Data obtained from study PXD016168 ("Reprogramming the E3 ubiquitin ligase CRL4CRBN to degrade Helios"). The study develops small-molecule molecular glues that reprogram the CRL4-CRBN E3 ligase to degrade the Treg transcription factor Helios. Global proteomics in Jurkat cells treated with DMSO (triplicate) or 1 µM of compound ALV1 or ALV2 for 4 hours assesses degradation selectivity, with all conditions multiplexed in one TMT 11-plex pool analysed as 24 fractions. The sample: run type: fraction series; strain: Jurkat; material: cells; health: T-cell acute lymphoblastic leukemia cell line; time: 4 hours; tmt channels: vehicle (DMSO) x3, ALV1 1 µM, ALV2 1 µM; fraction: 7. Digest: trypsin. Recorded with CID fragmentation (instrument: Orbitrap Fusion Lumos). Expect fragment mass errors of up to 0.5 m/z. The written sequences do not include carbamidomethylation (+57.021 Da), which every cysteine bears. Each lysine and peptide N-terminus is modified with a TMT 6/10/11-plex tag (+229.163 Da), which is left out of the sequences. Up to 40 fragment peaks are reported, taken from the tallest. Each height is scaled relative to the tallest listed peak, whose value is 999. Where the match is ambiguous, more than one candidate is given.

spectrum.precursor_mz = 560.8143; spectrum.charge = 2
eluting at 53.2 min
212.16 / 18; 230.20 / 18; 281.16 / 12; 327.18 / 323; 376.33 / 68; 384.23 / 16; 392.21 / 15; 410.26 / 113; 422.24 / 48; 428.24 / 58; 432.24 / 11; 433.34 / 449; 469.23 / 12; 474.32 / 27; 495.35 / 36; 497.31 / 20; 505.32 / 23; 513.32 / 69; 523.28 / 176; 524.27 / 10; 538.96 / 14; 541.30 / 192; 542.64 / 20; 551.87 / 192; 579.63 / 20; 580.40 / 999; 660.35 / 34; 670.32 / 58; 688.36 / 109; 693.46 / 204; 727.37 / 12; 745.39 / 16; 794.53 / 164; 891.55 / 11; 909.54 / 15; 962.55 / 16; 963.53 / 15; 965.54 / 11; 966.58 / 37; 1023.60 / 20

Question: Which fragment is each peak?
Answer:
580.40: y4
433.34: y3
327.18: b1
693.46: y5
541.30: b3
551.87: precursor-H2O++
523.28: b3-H2O
794.53: y6
410.26: b2-H2O
688.36: b4
513.32: a3
670.32: b4-H2O
428.24: b2
660.35: a4
524.27: b3-H2O M+1

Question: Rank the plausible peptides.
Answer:
  PTIFEER | 0.90

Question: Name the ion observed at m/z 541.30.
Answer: The peak at m/z 541.30 is assigned to b3, which represents the first 3 residues (PTI), charge 1+.

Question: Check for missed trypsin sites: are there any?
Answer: Zero.